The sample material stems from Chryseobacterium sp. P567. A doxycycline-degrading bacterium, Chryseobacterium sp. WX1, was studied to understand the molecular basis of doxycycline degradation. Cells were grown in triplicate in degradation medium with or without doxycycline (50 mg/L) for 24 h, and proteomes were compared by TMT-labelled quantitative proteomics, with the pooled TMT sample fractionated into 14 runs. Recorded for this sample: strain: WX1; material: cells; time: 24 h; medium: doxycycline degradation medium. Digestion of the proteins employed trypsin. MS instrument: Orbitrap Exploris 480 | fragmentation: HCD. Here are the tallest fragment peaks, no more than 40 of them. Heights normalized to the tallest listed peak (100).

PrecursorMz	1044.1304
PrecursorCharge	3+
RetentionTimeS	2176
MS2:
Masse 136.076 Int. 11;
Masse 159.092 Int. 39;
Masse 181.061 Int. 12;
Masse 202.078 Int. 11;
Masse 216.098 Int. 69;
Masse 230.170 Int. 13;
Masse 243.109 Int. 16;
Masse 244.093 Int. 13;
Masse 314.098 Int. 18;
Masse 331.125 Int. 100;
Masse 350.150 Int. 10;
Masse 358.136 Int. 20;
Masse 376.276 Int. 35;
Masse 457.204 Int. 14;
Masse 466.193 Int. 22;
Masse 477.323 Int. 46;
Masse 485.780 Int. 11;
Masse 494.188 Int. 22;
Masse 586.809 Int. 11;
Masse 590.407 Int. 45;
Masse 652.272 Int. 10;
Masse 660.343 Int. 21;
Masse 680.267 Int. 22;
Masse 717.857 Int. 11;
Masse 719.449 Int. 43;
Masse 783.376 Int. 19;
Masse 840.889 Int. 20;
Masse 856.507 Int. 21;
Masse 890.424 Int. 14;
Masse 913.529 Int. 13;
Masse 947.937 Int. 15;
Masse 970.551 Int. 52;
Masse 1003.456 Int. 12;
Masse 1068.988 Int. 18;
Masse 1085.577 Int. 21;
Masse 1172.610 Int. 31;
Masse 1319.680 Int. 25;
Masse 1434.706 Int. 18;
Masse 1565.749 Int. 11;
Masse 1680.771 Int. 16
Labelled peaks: 136.076 is immonium Y | 159.092 is immonium W | 216.098 is b2 | 230.170 is cleaved tag | 243.109 is internal-NQ | 244.093 is internal-QD | 314.098 is b3-NH3 | 331.125 is b3 | 350.150 is internal-YW | 358.136 is internal-NQD | 376.276 is y1 | 457.204 is internal-VNQD | 466.193 is a4 | 477.323 is y2 | 485.780 is y7++ | 494.188 is b4 | 586.809 is y9++ | 590.407 is y3 | 652.272 is a5 | 660.343 is y10++ | 680.267 is b5 | 717.857 is y11++ | 719.449 is y4 | 783.376 is y12++ | 840.889 is y13++ | 856.507 is y5 | 890.424 is y14++ | 913.529 is y6 | 947.937 is y15++ | 970.551 is y7 | 1003.456 is y16-NH3++ | 1068.988 is y17++ | 1085.577 is y8 | 1172.610 is y9 | 1319.680 is y10 | 1434.706 is y11 | 1565.749 is y12 | 1680.771 is y13
Leading candidate: SQDYWSQVNQDVDMDFSDGGHELTK[+229.1629] - confident
Molecular formula: C131[13C]4H197N34[15N]O49S
Theoretical neutral mass: 3129.3825 Da
Intensity explained: 98%
Bonds covered: 20 of 24
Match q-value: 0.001
Protein: TetR/AcrR family transcriptional regulator (EU348_21140, A0A411DT59)
Position in protein: 69-93
Measured neutral mass: 3129.369 Da
Stretches of unproven order: S1-Q2, S6-V8, N9-Q10